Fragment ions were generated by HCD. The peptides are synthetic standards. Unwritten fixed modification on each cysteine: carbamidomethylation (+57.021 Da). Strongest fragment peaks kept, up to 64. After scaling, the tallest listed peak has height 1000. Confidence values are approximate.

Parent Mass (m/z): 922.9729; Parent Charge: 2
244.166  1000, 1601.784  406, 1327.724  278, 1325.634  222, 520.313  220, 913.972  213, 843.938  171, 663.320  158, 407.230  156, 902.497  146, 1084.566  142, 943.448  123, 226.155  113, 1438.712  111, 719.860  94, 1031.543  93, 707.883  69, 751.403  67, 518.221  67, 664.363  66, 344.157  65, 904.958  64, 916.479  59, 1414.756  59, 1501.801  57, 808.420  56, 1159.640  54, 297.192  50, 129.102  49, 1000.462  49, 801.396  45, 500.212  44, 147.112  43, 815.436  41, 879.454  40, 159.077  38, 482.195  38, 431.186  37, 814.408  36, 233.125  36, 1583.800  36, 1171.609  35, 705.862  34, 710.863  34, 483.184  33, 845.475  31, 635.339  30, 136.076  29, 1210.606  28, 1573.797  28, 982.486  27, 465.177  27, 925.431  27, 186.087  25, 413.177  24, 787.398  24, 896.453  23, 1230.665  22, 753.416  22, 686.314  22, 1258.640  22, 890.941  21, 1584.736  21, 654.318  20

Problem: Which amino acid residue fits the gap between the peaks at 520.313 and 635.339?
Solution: The difference is 115.026, which corresponds to aspartate (D), residue mass 115.027.

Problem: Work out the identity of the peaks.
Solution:
147.112,y1 +K
244.166,y2 +P
407.230,y3 +Y
520.313,y4 +L
635.339,y5 +D
845.475,y7 +PL
902.497,y8 +G
1031.543,y9 +E
1159.640,y10 +K
1230.665,y11 +A
1327.724,y12 +P
664.363,y12(2+)
1414.756,y13 +S
707.883,y13(2+)
1501.801,y14 +S
751.403,y14(2+)
815.436,y15(2+) +Q
843.938,y16(2+) +G
879.454,y17(2+) +A
159.077,b2 +SA
344.157,b4 +GQ
431.186,b5 +S
518.221,b6 +S
686.314,b8 +PA
814.408,b9 +K
943.448,b10 +E
1000.462,b11 +G
1210.606,b13 +PL
1325.634,b14 +D
663.320,b14(2+)
1438.712,b15 +L
719.860,b15(2+)
1601.784,b16 +Y
801.396,b16(2+)
129.102,y1-18
226.155,y2-18
413.177,b5-18
500.212,b6-18
925.431,b10-18
654.318,b14-18(2+)
710.863,b15-18(2+)
1584.736,b16-17
913.972,p-18(2+)
186.087,internal GQ
297.192,internal PAK
136.076,imm. Y

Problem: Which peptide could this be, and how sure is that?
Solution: SAGQSSPAKEGPLDLYPK
How sure: secure, 99%

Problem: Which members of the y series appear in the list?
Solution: y1, y2, y3, y4, y5, y7, y8, y9, y10, y11, y12, y13, y14, y15, y16 and y17.